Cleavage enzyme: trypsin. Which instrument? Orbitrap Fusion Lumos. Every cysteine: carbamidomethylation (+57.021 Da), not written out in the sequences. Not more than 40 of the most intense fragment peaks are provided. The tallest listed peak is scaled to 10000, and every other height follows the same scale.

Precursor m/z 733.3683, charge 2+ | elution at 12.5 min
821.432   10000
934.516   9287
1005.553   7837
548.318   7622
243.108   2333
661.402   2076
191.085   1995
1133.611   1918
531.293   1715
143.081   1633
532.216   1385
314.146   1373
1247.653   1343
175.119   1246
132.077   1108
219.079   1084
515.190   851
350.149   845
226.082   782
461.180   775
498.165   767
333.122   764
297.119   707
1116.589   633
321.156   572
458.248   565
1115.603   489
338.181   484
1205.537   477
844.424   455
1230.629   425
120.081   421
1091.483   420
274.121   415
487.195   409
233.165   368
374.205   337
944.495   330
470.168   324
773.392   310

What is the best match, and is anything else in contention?
SMNQAICIPLYR
Conf.: 99%

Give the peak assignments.
y1 175.119 | y2 338.181 | y4 548.318 | y5 661.402 | y6 821.432 | y7 934.516 | y8 1005.553 | y9 1133.611 | y10 1247.653 | b2 219.079 | b3 333.122 | b4 461.180 | b5 532.216 | y2-17 321.156 | y4-17 531.293 | y9-17 1116.589 | y10-17 1230.629 | b5-17 515.190 | a2 191.085 | int. NQ 243.108 | int. IC 274.121 | int. NQA 314.146 | int. PLY 374.205

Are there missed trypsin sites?
Zero missed sites.

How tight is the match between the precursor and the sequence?
Theoretical m/z = 733.3681, thus error = +0.2 ppm.

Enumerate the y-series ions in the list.
y1, y2, y4, y5, y6, y7, y8, y9 and y10.